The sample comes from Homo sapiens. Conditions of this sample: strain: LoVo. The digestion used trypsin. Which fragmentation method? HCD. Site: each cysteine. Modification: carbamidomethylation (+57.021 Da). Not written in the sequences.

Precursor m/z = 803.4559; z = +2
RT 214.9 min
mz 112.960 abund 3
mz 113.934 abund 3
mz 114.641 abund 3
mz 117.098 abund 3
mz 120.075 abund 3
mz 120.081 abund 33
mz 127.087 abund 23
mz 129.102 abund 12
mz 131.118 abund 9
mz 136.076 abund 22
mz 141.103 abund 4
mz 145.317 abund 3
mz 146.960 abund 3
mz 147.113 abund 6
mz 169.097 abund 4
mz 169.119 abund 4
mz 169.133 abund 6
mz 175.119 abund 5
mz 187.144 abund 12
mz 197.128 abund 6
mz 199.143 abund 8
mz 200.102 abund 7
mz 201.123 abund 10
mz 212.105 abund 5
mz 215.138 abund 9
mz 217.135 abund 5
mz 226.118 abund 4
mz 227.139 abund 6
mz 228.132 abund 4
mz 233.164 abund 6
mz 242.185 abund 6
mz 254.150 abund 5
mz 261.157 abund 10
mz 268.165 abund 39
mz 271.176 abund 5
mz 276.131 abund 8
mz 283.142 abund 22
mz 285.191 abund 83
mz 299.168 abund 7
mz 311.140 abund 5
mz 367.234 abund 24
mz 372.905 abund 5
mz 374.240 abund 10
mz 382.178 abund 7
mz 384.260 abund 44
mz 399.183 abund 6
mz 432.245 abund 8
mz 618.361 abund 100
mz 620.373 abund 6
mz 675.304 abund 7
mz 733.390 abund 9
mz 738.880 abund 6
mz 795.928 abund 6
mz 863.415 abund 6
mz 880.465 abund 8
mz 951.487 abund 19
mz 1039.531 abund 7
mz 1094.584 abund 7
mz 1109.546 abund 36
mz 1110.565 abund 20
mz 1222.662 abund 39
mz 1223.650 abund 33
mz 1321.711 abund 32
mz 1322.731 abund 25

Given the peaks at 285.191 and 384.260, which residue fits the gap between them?
Subtraction gives 99.069, which matches the residue mass of valine (V) (99.068).

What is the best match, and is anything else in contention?
#1 [Carbamyl]-LKVLGTAFDPFLGGK - 0.99

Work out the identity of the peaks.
{"imm(F)": 120.081, "a1": 129.102, "y1": 147.113, "y3": 261.157, "b2-NH3": 268.165, "b2": 285.191, "b3-NH3": 367.234, "y4": 374.240, "b3": 384.260, "y6": 618.361, "y7": 733.390, "y8-NH3": 863.415, "y8": 880.465, "y9": 951.487, "y11": 1109.546, "y12": 1222.662, "y13": 1321.711}

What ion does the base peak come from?
The annotation at m/z 618.361 is y6, which stands for the last 6 residues (PFLGGK), charge 1+.

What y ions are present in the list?
y1, y3, y4, y6, y7, y8, y9, y11, y12 and y13.